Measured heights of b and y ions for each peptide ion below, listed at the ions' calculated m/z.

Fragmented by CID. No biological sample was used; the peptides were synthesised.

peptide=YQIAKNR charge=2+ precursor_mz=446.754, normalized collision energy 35
[
601.378(100) (y5)
292.129(60) (b2)
488.294(48) (y4)
417.257(16) (y3)
365.222(13) (y6^2)
405.213(11) (b3)
175.119(10) (y1)
289.162(7) (y2)
301.193(6) (y5^2)
244.651(5) (y4^2)
476.250(3) (b4)
359.698(2) (b6^2)
718.388(2) (b6)
729.437(2) (y6)
604.345(1) (b5)
]

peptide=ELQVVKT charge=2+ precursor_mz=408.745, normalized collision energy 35
[
248.160(100) (y2)
347.229(29) (y3)
569.329(19) (b5)
446.297(18) (y4)
697.424(16) (b6)
349.216(14) (b6^2)
574.356(9) (y5)
120.066(5) (y1)
243.134(3) (b2)
287.682(3) (y5^2)
371.193(3) (b3)
470.261(3) (b4)
]

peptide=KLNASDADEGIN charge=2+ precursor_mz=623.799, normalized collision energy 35
[
1114.537(100) (b11)
557.772(60) (b11^2)
1001.453(33) (b10)
944.432(19) (b9)
815.389(11) (b8)
700.362(10) (b7)
501.230(9) (b10^2)
820.332(8) (y8)
427.266(7) (b4)
514.298(6) (b5)
547.236(6) (y5)
432.209(5) (y4)
733.300(5) (y7)
303.166(4) (y3)
891.369(4) (y9)
246.145(3) (y2)
356.229(3) (b3)
1005.412(2) (y10)
242.186(1) (b2)
629.325(1) (b6)
]